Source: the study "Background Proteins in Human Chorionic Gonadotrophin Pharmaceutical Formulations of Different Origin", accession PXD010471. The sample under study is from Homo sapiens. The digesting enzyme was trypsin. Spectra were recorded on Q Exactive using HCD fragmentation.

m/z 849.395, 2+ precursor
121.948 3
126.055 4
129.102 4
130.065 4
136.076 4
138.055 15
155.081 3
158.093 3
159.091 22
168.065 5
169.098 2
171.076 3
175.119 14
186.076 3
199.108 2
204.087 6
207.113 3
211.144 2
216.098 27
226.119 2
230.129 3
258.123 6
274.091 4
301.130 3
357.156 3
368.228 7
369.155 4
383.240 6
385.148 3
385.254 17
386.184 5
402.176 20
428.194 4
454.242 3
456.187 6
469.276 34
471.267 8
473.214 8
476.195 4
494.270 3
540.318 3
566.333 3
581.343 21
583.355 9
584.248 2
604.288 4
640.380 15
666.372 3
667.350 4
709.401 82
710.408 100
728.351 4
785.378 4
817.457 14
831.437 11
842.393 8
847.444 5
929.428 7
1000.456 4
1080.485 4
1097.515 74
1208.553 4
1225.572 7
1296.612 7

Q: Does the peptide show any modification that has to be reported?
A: Yes - carbamidomethylation on C12.

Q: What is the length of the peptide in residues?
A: Residues: 16.

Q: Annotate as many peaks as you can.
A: 175.119: y1+ | 471.267: y4+ | 728.351: y6+ | 785.378: y7+ | 842.393: y8+ | 929.428: y9+ | 1000.456: y10+ | 1097.515: y11+ | 1225.572: y12+ | 1296.612: y13+ | 216.098: b2+ | 402.176: b3+ | 473.214: b4+ | 158.093: y1-NH3+ | 454.242: y4-NH3+ | 1080.485: y11-NH3+ | 1208.553: y12-NH3+ | 604.288: y12-H2O++ | 385.148: b3-NH3+ | 456.187: b4-NH3+ | 584.248: b5-NH3+ | 386.184: WAQ internal | 159.091: Imm-W

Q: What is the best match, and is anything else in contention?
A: TNWAQPASGGPC[Carbamidomethyl]PAQR [99%]

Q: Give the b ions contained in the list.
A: b2, b3 and b4.